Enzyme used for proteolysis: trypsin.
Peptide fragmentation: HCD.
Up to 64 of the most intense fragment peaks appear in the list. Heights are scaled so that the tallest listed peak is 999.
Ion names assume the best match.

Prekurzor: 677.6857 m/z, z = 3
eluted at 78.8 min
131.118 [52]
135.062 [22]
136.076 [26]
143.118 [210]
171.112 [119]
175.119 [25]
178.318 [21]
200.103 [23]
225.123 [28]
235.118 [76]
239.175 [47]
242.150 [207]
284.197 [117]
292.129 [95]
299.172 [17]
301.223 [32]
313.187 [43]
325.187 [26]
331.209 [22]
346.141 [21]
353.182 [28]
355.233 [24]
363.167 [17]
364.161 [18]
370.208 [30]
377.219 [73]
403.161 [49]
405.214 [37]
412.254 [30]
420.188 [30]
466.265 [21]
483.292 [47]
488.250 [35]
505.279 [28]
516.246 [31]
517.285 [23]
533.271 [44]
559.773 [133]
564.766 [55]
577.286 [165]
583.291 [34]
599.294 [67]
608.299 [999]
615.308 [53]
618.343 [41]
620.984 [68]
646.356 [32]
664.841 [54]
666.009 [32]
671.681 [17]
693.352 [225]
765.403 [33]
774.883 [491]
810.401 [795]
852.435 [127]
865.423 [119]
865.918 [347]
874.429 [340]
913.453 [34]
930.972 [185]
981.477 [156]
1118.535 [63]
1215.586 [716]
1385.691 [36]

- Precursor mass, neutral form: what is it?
  The m/z less the proton mass (1.00728), all multiplied by 3, is 2030.035 Da.

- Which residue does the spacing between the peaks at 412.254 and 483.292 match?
  Difference 71.038, in line with alanine (A) (residue mass 71.037).

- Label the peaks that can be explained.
  y1 (175.119) | y3 (331.209) | y4 (517.285) | y6 (765.403) | y7 (852.435) | y8 (981.477) | y9 (1118.535) | y9(2+) (559.773) | y10 (1215.586) | y10(2+) (608.299) | y11(2+) (664.841) | y12 (1385.691) | y12(2+) (693.352) | y13(2+) (774.883) | y14(2+) (810.401) | y15(2+) (874.429) | y15(3+) (583.291) | y16(2+) (930.972) | y16(3+) (620.984) | b2 (171.112) | b3 (284.197) | b4 (412.254) | b5 (483.292) | b6 (646.356) | y10-H2O(2+) (599.294) | y15-H2O(2+) (865.423) | y15-NH3(2+) (865.918) | b5-NH3 (466.265) | a2 (143.118) | p-H2O(3+) (671.681) | int(QA) (200.103) | int(PH) (235.118) | int(LQ) (242.150) | int(AYG) (292.129) | int(LQA) (313.187) | int(LLQ) (355.233) | int(QAY) (363.167) | int(PHE) (364.161) | int(AYGI) (405.214) | int(QAYG) (420.188) | Y immonium (136.076)

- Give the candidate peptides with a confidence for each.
  GLLQAYGIPHESFTWGVR (confidence 99%)